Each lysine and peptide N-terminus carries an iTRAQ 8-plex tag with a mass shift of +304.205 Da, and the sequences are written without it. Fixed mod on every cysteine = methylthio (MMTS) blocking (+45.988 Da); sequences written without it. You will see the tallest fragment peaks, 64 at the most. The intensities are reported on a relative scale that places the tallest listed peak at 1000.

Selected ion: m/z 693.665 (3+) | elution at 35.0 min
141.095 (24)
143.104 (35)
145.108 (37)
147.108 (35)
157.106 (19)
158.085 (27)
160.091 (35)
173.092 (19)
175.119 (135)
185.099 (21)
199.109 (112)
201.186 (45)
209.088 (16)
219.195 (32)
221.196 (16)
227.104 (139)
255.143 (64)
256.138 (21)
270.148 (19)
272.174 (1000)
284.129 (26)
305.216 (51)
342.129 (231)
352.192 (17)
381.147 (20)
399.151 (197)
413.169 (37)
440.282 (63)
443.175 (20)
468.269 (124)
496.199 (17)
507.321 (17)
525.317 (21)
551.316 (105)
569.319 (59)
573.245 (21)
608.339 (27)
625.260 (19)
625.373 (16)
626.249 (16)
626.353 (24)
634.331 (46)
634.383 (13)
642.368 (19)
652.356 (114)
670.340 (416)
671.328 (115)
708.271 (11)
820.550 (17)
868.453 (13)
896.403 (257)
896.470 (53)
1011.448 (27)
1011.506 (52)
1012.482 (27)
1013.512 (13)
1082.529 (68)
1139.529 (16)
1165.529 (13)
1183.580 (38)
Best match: YTTPEDATPEPGEDPR, confident, 99%
Calculated mass: 2077.9747 Da; Bond coverage: 8 of 15; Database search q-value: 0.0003; Protein: Guanine nucleotide-binding protein G(s) subunit alpha isoforms short (GNAS, P63092); Position in protein: 318-333; Precursor neutral mass: 2077.973 Da; Order not fixed by the main ion series: T3-E5, P9-D14
Annotated peaks: y1 (175.119); y2 (272.174); y8 (896.403); b1 (468.269); b2 (569.319); b5 (896.470); b6 (1011.506); b7 (1082.529); b8 (1183.580); y2-NH3 (255.143); y3-H2O²⁺ (185.099); y11-H2O (1165.529); b2-H2O (551.316); b3-H2O (652.356); a1 (440.282); a3 (642.368); internal AT (173.092); internal TP (199.109); internal PE (227.104); internal PED (342.129); internal PGED (399.151); internal PEDA (413.169); internal TPED (443.175)

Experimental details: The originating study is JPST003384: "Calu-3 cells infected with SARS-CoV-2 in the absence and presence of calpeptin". Material from Homo sapiens was analysed. The sample: strain: Calu-3; material: cells. Peptides were produced with trypsin as the protease. Source instrument: TripleTOF 5600.